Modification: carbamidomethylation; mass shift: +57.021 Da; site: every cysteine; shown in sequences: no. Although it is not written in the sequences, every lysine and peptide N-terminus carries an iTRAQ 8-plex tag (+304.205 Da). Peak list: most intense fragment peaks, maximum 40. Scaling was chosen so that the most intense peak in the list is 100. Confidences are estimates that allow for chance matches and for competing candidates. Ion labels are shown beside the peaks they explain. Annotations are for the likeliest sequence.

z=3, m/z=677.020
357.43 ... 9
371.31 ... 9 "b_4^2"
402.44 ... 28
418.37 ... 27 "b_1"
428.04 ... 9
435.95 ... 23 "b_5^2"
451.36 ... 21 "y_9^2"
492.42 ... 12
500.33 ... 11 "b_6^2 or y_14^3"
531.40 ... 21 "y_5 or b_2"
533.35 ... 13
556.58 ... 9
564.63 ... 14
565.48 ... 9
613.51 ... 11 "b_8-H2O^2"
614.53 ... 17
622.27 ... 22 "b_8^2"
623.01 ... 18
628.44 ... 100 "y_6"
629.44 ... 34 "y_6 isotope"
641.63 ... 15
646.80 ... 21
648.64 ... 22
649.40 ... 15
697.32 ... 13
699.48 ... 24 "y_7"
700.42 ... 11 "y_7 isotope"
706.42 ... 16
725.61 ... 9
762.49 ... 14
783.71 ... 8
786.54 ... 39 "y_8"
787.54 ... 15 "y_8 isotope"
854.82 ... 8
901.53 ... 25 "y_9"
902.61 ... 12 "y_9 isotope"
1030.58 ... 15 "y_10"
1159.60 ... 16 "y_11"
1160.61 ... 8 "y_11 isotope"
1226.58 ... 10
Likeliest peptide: LIGH[Oxidation]EEEDSAPTGVVR
P(correct): 0.70
Neutral mass: 2028.038 Da

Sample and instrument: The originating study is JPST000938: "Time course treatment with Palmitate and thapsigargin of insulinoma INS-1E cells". This sample is of Rattus rattus origin. The sample: material: INS-1E insulinoma cells; strain: INS-1E. Digest: trypsin. These are CID spectra acquired on LTQ Orbitrap Velos. Fragment masses are of low resolution, good to about 0.5 m/z.